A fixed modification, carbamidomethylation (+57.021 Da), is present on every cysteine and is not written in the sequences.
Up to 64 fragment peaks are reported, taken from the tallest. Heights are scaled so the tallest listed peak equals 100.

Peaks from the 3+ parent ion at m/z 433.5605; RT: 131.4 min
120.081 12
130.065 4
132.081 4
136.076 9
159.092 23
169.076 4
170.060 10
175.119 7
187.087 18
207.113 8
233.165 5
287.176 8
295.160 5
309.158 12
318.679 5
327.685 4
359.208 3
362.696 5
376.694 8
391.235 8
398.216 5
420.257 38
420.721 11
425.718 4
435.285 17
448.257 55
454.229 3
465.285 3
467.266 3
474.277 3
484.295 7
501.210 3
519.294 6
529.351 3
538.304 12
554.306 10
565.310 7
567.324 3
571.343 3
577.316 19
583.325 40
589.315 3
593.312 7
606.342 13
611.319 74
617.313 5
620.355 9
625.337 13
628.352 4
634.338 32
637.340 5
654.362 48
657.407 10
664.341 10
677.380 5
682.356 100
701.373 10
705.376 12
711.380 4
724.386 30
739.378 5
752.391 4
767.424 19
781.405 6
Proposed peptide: QKM(ox)VNYIQMK
Certainty: possible
Peak assignments:
136.08: immonium Y
309.16: b5++
519.29: y4
589.32: a5
617.31: b5
682.36: y5

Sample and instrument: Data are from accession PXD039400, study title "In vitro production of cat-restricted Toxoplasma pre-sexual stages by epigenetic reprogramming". The study's record names Homo sapiens and Toxoplasma gondii RH. Recorded for this sample: strain: RH AP2XII-1 mAID / AP2XI-2 mAID; material: infected human foreskin fibroblast cells; genotype: AP2XII-1 and AP2XI-2 conditional double knockdown (auxin-inducible degron); treatment: indole-3-acetic acid (AP2 depletion); time: 48 h; medium: DMEM with 10% fetal bovine serum. Cleaved with trypsin. Recorded on Q Exactive HF.